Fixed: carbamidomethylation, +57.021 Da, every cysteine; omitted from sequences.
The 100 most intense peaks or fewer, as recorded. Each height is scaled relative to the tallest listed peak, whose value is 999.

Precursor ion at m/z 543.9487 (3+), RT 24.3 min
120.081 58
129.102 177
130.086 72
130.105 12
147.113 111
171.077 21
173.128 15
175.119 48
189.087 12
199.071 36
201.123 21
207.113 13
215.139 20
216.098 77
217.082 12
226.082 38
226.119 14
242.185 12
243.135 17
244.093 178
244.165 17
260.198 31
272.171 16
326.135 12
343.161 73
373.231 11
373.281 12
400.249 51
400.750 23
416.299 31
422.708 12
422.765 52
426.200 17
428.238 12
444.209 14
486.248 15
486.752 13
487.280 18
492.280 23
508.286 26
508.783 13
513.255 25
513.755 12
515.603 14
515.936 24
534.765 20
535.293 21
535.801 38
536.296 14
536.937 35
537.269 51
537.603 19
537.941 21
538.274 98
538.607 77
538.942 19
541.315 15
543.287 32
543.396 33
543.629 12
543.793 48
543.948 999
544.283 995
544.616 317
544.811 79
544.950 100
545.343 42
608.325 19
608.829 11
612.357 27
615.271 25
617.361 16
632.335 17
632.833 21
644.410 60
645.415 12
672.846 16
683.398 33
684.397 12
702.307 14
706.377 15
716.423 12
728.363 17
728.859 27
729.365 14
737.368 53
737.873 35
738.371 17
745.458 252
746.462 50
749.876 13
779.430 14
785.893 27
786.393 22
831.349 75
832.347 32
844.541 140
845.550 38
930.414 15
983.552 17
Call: REEAESEVAALNRR, 0.99
Modified residues: none
Chemical formula: C65H112N24O25
Precursor error: +0.8 ppm
Order not fixed by the main ion series: A4-E5, A9-R13
Assigned peaks:
175.119,y1
400.249,y7^2
400.750,y7^2 13C
428.238,y3-17
508.286,y9^2
508.783,y9^2 13C
538.274,precursor-17^3
538.607,precursor-17^3 13C
538.942,precursor-17^3 13C2
541.315,y4-17
543.948,precursor^3
544.283,precursor^3 13C
544.616,precursor^3 13C2
544.950,precursor^3 13C3
608.325,y11^2
608.829,y11^2 13C
612.357,y5-17
615.271,b5
672.846,y12^2
683.398,y6-17
684.397,y6-17 13C
702.307,b6
728.363,b13^2
728.859,y13-17^2
729.365,y13-17^2 13C
737.368,y13^2
737.873,y13^2 13C
738.371,y13^2 13C2
831.349,b7
832.347,b7 13C
930.414,b8

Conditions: The origin of the sample is Nasonia vitripennis. Proteins were proteolysed with trypsin. The mass spectrometer used for acquisition was Q Exactive HF.